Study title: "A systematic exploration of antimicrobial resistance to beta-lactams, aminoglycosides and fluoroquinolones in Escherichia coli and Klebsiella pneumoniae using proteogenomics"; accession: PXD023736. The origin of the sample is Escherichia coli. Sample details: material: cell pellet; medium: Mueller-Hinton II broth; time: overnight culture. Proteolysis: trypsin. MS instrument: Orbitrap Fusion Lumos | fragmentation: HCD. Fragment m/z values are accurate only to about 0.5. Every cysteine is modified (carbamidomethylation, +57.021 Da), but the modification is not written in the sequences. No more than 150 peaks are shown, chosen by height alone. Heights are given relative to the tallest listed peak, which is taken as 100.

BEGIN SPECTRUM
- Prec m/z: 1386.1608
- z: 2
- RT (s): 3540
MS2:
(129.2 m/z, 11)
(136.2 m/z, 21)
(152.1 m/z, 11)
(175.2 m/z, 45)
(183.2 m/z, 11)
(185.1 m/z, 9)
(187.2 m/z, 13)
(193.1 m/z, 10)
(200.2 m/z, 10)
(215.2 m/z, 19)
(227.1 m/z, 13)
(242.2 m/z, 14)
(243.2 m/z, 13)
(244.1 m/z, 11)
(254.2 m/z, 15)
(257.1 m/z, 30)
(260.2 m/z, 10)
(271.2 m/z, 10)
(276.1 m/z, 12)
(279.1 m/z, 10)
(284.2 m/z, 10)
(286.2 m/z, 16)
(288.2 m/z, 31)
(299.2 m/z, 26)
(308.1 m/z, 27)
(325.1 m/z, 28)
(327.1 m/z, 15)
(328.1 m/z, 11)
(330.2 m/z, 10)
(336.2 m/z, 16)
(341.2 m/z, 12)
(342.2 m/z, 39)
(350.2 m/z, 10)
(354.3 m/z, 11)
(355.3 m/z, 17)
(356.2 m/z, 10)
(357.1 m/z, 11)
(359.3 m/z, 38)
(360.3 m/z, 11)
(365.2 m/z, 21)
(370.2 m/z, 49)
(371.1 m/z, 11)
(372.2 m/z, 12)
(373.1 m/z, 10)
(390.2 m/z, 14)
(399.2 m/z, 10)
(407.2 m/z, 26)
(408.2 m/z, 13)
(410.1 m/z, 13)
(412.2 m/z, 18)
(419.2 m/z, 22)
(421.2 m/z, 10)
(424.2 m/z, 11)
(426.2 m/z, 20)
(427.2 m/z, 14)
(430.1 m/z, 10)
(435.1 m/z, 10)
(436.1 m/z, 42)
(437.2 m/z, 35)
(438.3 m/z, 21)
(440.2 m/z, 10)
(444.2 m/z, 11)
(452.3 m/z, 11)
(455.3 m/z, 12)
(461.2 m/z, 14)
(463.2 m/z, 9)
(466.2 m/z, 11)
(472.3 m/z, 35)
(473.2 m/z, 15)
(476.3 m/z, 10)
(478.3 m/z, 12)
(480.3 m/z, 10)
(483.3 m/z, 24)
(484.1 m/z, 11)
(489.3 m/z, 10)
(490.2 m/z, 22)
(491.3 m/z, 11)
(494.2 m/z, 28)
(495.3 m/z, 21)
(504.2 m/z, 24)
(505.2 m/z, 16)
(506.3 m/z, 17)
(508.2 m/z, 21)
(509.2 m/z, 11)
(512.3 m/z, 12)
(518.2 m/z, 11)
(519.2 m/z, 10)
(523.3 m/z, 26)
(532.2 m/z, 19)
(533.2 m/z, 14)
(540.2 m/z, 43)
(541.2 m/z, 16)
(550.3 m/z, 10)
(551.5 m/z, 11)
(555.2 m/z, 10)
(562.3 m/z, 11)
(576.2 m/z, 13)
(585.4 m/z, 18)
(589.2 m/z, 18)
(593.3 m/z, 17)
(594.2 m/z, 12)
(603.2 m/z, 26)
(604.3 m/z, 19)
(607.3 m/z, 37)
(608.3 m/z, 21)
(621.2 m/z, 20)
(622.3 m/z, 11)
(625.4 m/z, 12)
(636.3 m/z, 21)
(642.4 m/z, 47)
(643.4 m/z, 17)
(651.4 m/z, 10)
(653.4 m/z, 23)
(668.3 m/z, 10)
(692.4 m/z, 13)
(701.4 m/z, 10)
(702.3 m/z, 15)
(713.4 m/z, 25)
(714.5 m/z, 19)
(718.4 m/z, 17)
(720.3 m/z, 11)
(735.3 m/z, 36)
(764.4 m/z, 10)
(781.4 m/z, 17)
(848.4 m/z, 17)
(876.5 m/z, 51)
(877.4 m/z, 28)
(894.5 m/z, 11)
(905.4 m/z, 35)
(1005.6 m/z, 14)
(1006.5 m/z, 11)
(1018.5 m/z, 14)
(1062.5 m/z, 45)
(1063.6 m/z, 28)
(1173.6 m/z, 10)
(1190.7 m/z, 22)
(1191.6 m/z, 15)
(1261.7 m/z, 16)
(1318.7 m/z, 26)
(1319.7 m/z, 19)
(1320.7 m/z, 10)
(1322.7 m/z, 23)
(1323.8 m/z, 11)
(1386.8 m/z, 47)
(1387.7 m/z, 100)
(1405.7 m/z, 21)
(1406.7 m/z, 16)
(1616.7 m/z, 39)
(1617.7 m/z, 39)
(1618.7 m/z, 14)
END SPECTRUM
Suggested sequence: LTGYDAVCM[Oxidation]QPNSGAQGEYAGLLAIR (0.99)
Modifications: oxidation on M9; Chemical formula: C118H187N33O40S2; Theoretical neutral mass: 2770.3055 Da; Error: +0.6 ppm; Bonds covered: 20 of 25; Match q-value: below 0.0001; Residues whose order the peaks leave open: L1-T2, G3-Y4, C8-Q10, P11-N12
Interpreted peaks:
136.2	Y immonium
175.2	y1
187.2	a2
215.2	b2
254.2	b3-H2O
271.2	y2-NH3
288.2	y2
341.2	y3-H2O
359.3	y3
360.3	y3 iso1
435.1	b4
455.3	y4-NH3
472.3	y4
473.2	y4 iso1
532.2	b5-H2O
550.3	b5
585.4	y5
603.2	b6-H2O
621.2	b6
625.4	y6-NH3
642.4	y6
643.4	y6 iso1
692.4	a7
702.3	b7-H2O
713.4	y7
720.3	b7
876.5	y8
877.4	y8 iso1
1005.6	y9
1006.5	y9 iso1
1062.5	y10
1063.6	y10 iso1
1173.6	y11-NH3
1190.7	y11
1191.6	y11 iso1
1261.7	y12
1318.7	y13
1319.7	y13 iso1
1405.7	y14
1406.7	y14 iso1
1616.7	y16
1617.7	y16 iso1